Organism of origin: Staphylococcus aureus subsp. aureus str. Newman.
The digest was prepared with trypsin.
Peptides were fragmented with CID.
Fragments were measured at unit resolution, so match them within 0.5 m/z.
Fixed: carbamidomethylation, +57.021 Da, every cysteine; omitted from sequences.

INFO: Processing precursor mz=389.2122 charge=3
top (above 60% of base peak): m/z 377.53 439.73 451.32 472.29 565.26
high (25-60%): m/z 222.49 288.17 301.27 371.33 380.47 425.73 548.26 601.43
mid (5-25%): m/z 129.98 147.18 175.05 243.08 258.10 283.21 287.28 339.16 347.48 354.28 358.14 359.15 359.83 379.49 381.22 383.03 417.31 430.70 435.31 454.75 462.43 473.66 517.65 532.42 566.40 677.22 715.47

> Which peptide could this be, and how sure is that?
KETLENYIR
Est. probability: 99%
Other possibilities: none

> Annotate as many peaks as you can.
* 175.05 = y1
* 258.10 = b2
* 283.21 = y4²⁺
* 288.17 = y2
* 301.27 = b5²⁺
* 358.14 = b6²⁺
* 430.70 = b7-H2O²⁺
* 439.73 = b7²⁺
* 451.32 = y3
* 454.75 = y7²⁺
* 472.29 = b4
* 565.26 = y4
* 566.40 = y4 iso1
* 601.43 = b5
* 715.47 = b6

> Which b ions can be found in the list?
b2, b4, b5, b6 and b7.

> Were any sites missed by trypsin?
Missed cleavages: 1; C-terminal to K1.

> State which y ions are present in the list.
y1, y2, y3, y4 and y7.

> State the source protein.
Ribonuclease Y (rny, A6QGI5), residues 434 to 442.